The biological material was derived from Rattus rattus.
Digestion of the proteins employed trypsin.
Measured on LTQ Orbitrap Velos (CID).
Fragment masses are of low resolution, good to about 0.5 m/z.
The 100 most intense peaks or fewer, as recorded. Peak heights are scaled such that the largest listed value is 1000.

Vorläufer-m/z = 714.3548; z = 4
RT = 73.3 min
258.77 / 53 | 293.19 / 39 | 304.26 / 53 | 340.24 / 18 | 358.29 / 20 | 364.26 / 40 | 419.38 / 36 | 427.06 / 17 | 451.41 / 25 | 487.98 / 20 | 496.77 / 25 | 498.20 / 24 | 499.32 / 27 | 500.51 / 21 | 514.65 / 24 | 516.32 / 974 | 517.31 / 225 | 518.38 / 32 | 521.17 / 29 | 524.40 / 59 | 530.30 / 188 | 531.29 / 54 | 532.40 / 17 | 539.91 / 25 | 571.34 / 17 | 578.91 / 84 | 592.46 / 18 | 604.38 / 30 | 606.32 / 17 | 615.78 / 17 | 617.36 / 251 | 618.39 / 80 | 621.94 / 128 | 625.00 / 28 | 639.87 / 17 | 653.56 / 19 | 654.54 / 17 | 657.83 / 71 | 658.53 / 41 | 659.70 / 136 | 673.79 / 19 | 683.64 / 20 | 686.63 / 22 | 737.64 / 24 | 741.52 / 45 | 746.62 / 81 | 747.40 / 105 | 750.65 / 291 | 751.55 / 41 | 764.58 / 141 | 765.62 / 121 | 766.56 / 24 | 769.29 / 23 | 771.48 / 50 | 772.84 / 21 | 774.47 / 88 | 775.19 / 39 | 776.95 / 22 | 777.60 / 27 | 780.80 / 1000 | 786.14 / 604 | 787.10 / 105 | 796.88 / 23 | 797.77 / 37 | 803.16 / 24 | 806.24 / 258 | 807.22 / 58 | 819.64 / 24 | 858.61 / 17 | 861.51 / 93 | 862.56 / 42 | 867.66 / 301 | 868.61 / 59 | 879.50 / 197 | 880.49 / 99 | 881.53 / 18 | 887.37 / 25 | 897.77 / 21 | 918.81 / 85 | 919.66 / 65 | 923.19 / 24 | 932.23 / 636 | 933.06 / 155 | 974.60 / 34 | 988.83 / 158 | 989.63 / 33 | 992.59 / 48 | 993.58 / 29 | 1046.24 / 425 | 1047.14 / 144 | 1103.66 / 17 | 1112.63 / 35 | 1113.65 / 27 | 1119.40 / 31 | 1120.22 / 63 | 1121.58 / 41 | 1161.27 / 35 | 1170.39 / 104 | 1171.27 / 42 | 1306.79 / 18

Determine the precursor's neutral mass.
Take the m/z, subtract 1.00728, multiply what remains by 4, and you get 2853.390 Da.

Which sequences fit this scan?
(itraq8)-ITYHPDGPEGQAYEIDFTPPFR, almost certain

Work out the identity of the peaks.
mz,ion
419.38,y3+
516.32,y4+
617.36,y5+
764.58,y6+
879.50,y7+
992.59,y8+
1121.58,y9+
819.64,b4+
750.65,b11++
786.14,b12++
867.66,b13++
932.23,b14++
988.83,b15++
1046.24,b16++
1170.39,b18++
304.26,y2-H2O+
499.32,y4-NH3+
747.40,y6-NH3+
861.51,y7-H2O+
974.60,y8-H2O+
517.31,y4+ isotope
618.39,y5+ isotope
862.56,y7-H2O+ isotope
880.49,y7+ isotope
993.58,y8+ isotope

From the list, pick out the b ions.
b4, b11, b12, b13, b14, b15, b16 and b18.